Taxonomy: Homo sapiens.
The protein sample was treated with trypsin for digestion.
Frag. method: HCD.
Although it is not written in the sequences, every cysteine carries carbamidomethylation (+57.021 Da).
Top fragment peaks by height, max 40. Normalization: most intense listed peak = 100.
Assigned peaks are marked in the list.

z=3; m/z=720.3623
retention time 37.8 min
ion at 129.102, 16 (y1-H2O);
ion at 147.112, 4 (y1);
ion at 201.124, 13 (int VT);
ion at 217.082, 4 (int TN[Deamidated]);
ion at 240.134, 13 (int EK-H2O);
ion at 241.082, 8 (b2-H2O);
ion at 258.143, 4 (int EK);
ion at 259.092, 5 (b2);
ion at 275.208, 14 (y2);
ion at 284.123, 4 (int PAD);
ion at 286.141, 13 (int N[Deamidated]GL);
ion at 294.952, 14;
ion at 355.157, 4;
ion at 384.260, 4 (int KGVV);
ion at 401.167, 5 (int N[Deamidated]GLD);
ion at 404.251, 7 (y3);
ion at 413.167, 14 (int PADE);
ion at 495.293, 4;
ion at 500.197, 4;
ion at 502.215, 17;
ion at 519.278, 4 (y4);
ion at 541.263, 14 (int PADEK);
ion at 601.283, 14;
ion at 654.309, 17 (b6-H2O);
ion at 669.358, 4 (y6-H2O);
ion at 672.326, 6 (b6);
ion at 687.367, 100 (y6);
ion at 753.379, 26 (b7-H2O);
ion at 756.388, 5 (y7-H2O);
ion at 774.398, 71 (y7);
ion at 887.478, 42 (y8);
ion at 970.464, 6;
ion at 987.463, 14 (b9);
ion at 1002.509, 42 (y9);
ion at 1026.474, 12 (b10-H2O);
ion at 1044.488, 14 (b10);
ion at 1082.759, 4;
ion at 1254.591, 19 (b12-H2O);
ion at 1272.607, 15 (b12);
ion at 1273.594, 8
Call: EEEKGVVTN[Deamidated]GLDLSPADEKK
Probability correct: 0.99
Also possible: -
Chemical formula: C91H151N23O37; Calculated mass: 2158.0641 Da; Error: +0.4 ppm; Share of listed intensity explained: 88%; Bonds covered: 12 of 19; Protein: Neurofilament medium polypeptide (NEFM, P07197); Position in protein: 824-843; Species: Homo sapiens; Measured neutral mass: 2158.065 Da; Stretches of unproven order: E3-V6, V7-N9, P15-A16